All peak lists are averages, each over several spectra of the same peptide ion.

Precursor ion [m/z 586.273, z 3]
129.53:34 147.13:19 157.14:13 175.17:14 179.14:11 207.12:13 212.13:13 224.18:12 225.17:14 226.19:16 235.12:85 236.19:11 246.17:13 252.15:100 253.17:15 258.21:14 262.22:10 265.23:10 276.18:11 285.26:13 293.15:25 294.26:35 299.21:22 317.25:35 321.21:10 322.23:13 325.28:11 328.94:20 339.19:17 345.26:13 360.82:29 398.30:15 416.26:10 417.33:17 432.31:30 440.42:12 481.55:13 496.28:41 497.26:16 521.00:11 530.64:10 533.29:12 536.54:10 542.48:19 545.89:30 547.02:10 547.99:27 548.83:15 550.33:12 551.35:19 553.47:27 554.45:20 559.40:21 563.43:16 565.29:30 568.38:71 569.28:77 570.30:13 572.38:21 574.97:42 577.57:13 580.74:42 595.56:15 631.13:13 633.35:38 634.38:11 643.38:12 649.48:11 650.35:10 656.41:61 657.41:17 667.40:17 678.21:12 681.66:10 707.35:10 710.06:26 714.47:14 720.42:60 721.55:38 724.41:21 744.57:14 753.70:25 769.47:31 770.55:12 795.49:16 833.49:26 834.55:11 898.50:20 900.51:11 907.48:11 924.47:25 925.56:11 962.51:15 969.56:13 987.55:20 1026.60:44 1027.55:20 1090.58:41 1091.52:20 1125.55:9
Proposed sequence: NHSGTAVGAELSHSM[Oxidation]SR
Estimated probability: 99%
PTMs: oxidation on M15; Calculated monoisotopic mass: 1755.7958 Da; Protein match: Outer plastidial membrane protein porin (POR1, P42057); Position in protein: 193-209; Species: Zea mays
Peaks accounted for: 175.17 (y1+), 262.22 (y2+), 496.28 (y4+), 633.35 (y5+), 317.25 (y5++), 720.42 (y6+), 833.49 (y7+), 962.51 (y8+), 1090.58 (y10+), 545.89 (y10++), 595.56 (y11++), 631.13 (y12++), 681.66 (y13++), 710.06 (y14++), 753.70 (y15++), 252.15 (b2+), 339.19 (b3+), 568.38 (b6+), 667.40 (b7+), 724.41 (b8+), 795.49 (b9+), 398.30 (b9++), 924.47 (b10+), 157.14 (y1-H2O+), 235.12 (b2-NH3+), 321.21 (b3-H2O+), 322.23 (b3-NH3+), 550.33 (b6-H2O+), 224.18 (a2+), 580.74 (precursor-H2O+++), 634.38 (y5+ isotope), 834.55 (y7+ isotope), 925.56 (b10+ isotope), 1091.52 (y10+ isotope)

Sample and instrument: Organism of origin: Zea mays. Precursors were fragmented using HCD. Low-resolution MS/MS; allow 0.5 m/z on fragment masses.